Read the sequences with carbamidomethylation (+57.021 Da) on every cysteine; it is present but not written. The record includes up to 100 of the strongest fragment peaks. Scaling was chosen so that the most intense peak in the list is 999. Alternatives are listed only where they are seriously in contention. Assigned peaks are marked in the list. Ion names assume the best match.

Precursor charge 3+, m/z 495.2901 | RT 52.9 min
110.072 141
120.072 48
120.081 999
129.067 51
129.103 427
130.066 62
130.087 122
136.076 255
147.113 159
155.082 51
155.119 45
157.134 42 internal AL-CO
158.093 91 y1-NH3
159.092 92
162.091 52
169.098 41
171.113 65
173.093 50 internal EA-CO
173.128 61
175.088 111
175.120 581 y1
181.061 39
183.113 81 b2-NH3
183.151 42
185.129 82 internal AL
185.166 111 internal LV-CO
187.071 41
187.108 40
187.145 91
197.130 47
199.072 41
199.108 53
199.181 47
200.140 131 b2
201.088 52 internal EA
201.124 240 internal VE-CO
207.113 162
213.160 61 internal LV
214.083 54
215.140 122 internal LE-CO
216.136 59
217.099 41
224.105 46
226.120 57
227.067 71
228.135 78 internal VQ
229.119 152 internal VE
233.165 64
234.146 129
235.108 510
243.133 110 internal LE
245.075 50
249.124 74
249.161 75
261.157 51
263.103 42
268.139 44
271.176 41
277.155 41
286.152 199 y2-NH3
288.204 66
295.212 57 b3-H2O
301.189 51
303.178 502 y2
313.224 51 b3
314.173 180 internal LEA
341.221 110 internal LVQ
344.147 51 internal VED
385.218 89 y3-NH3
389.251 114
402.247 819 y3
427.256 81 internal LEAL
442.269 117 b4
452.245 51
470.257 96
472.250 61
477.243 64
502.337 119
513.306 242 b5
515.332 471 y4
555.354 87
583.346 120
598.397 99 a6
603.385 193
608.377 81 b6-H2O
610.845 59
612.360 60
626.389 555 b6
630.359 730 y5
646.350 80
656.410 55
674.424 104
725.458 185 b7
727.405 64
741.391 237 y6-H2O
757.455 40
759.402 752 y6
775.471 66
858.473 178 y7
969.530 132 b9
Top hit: AKLEALVEDLVQR
Chance of being right: 99%
Mods: none | Formula: C65H114N18O21 | Precursor error: +5.3 ppm | Intensity explained: 55% | Observed mass: 1482.848 Da | Order taken from the database: A1-K2

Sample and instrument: The protease used was trypsin. Spectra from Q Exactive HF-X, fragmentation method HCD.